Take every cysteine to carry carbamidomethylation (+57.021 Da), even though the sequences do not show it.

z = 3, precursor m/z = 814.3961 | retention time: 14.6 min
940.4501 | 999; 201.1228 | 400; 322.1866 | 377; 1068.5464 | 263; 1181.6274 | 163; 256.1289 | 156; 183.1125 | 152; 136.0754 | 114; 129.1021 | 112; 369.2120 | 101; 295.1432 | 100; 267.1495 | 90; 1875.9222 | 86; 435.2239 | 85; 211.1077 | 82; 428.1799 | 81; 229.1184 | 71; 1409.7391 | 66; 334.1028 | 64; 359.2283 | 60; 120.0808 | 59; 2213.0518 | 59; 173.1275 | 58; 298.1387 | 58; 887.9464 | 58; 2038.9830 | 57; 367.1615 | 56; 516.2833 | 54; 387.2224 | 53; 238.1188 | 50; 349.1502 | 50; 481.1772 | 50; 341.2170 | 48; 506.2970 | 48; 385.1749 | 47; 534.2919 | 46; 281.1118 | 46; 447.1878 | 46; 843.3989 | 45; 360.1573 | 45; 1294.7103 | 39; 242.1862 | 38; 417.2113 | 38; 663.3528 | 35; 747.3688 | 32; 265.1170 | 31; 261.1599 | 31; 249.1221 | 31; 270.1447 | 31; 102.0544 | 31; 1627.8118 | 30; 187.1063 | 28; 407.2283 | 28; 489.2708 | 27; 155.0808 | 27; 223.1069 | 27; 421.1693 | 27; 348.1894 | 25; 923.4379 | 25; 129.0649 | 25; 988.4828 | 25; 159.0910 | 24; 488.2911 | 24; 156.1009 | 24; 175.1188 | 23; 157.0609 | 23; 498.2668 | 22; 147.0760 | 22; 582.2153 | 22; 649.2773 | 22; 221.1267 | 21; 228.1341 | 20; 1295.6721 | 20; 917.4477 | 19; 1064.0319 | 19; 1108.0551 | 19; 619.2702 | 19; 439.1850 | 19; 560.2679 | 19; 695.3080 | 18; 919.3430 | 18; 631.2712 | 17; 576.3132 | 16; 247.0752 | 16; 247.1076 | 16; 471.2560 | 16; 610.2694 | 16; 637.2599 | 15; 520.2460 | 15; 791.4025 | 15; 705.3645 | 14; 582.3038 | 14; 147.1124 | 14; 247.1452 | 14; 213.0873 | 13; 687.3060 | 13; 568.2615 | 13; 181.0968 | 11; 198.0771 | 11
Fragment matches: 175.1188 -> y(1)+ +R; 322.1866 -> y(2)+ +F; 687.3060 -> y(5)+ +SYD; 843.3989 -> y(7)+ +GV; 940.4501 -> y(8)+ +P; 1068.5464 -> y(9)+ +K; 1181.6274 -> y(10)+ +L; 1294.7103 -> y(11)+ +I; 1409.7391 -> y(12)+ +D; 1627.8118 -> y(14)+ +SM; 887.9464 -> y(15)++ +F; 1875.9222 -> y(16)+ +T; 2038.9830 -> y(17)+ +Y; 2213.0518 -> y(19)+ +SS; 229.1184 -> b(2)+ +EV; 211.1077 -> b(2)-H2O+; 298.1387 -> b(3)-H2O+; 385.1749 -> b(4)-H2O+; 649.2773 -> b(6)-H2O+; 102.0544 -> a(1)+; 201.1228 -> a(2)+; 155.0808 -> PG internal; 187.1063 -> VS internal; 221.1267 -> TF-CO internal; 242.1862 -> LK internal; 247.0752 -> MD internal; 247.1076 -> YT-H2O internal; 249.1221 -> TF internal; 265.1170 -> YT internal; 360.1573 -> MDI internal; 447.1878 -> SMDI internal; 481.1772 -> FSMD internal; 619.2702 -> PGVSYD internal; 120.0808 -> immonium F; 136.0754 -> immonium Y
Proposed peptide: EVSSYTFSMDILKPGVSYDFR
Reliability: secure, 99%
Modified residues: none | Molecular formula: C111H165N25O35S | Share of listed intensity explained: 59% | Cleavages seen: 14 of 20 | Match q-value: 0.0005 | Measured neutral mass: 2440.166 Da

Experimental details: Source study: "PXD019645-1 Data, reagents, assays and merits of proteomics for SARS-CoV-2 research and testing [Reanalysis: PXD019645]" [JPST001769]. Protease used: trypsin. Instrument = Orbitrap Fusion Lumos.